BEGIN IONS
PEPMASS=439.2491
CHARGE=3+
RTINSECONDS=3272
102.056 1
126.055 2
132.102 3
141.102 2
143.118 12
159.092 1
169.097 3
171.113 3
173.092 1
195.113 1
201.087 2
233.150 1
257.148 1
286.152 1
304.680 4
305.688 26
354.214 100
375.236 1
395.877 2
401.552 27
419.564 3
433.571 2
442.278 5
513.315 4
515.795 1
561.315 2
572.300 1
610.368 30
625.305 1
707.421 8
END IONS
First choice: REARELWSRL
Match confidence: 90%
Explained intensity: 6%; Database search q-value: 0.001; Protein match: Fructosamine-3-kinase (FN3K, Q9H479); Measured neutral mass: 1314.725 Da; Stretches of unproven order: R1-E2, A3-R4, E5-L6, S8-R9
Fragment ions: 102.056 immonium E, 132.102 y_1, 159.092 immonium W, 257.148 b_4^2, 286.152 b_2, 375.236 y_3, 433.571 precursor-NH3^3, 515.795 y_8^2, 561.315 y_4, 625.305 b_5-NH3

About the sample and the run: Source species: Homo sapiens. Recorded for this sample: strain: HAP1; material: cultured cells; extract: HLA class I immunopeptides (W6/32 immunoprecipitation). The workflow contained no protease digestion step. Acquired on Q Exactive HF with HCD.